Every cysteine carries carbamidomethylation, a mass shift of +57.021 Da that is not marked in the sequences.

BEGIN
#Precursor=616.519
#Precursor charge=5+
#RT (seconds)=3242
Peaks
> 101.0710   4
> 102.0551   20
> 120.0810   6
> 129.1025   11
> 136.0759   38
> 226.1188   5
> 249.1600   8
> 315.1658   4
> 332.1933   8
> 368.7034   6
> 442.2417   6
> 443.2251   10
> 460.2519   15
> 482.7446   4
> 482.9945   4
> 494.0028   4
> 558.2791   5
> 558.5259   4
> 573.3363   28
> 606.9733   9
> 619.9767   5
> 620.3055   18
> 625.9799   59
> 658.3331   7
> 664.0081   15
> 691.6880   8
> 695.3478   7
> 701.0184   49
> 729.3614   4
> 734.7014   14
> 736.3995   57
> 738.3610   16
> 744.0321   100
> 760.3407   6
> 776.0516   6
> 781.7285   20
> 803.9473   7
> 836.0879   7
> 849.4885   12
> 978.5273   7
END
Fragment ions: 744.0321: b19(3+); 625.9799: b16(3+); 736.3995: y6; 701.0184: b18(3+); 136.0759: imm Y; 573.3363: y5; 781.7285: b20(3+); 102.0551: imm E; 460.2519: y4; 849.4885: y7; 129.1025: y1-H2O; 443.2251: y4-NH3; 606.9733: b15(3+); 332.1933: y3; 978.5273: y8; 836.0879: b21(3+); 658.3331: b17(3+); 760.3407: b6; 442.2417: y4-H2O; 368.7034: y6(2+); 226.1188: int(PQ); 315.1658: y3-NH3; 101.0710: imm Q
Best candidate: CTLNRN[Deamidated]ALRRPSYTNGPQEIYIQQGK - 30% or CTLNRNALRRPSYTN[Deamidated]GPQEIYIQQGK - 30% or CTLN[Deamidated]RNALRRPSYTNGPQEIYIQQGK - 15%

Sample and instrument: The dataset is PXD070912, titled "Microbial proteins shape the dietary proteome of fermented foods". Protein cleavage by trypsin. Fragmentation by HCD; spectra measured on Orbitrap Exploris 480.